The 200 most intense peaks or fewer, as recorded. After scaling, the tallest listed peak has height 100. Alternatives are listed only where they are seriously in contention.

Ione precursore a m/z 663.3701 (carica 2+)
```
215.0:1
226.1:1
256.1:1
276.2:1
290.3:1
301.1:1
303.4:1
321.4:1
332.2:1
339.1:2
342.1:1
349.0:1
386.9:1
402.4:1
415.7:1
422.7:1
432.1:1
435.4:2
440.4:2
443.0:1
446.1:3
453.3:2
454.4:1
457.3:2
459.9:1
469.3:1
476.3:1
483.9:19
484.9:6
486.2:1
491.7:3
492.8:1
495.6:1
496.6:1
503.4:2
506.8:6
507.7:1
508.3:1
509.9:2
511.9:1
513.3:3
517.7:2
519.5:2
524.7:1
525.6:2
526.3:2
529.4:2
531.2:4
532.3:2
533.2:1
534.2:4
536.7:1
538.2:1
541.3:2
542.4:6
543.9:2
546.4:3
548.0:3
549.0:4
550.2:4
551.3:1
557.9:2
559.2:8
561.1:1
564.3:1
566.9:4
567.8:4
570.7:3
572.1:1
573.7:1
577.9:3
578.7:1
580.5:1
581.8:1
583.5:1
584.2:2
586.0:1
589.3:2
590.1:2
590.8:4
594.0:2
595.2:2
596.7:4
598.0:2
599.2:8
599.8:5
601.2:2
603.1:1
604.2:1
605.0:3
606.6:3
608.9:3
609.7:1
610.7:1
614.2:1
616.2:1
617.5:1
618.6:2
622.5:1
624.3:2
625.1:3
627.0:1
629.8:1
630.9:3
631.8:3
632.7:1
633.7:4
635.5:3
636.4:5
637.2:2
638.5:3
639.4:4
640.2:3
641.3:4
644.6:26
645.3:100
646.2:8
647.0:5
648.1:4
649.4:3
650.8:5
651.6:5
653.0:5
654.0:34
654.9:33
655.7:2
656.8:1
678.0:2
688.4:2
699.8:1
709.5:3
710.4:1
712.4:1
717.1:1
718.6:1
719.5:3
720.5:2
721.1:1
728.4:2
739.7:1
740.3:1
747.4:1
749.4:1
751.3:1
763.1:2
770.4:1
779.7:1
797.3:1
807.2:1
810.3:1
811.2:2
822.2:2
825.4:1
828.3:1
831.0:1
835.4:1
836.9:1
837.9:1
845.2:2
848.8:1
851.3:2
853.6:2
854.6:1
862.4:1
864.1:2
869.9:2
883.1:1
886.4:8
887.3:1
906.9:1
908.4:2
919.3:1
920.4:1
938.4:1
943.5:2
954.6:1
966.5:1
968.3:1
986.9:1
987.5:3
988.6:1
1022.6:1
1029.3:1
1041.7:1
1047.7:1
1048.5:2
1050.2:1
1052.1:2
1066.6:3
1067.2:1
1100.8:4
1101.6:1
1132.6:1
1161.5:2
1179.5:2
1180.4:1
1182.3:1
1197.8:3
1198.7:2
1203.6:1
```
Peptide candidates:
- KPLTPEEEAAIK - good, 95%
Modified residues: none
Calculated mass: 1324.7238 Da
Precursor error: +1.4 ppm
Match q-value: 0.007
Observed mass: 1324.726 Da
Residues the ladder does not order: P2-L3, P5-E7, E8-A10, I11-K12
Peak assignments:
- y5-H2O, 513.3
- y5, 531.2
- y5 M+1, 532.3
- y11^2, 599.2
- b6-NH3, 649.4
- parent-H2O^2, 654.0
- y8, 886.4
- y8 M+1, 887.3
- y9, 987.5
- y9 M+1, 988.6
- b10, 1066.6
- y11, 1197.8
- y11 M+1, 1198.7

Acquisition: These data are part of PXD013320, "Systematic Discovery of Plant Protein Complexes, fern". The sample originates from Ceratopteris richardii. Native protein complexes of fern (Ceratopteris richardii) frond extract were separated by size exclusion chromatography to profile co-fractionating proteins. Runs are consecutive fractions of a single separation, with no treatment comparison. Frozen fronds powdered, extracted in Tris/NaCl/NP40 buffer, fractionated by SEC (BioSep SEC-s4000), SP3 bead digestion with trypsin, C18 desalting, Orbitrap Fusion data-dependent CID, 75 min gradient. Experimental condition: run type: fraction series; material: frond extract; extract: native extract, size exclusion chromatography. For digestion, trypsin was used. Data acquired on Orbitrap Fusion. The fragment scans are low resolution (about ±0.5 m/z).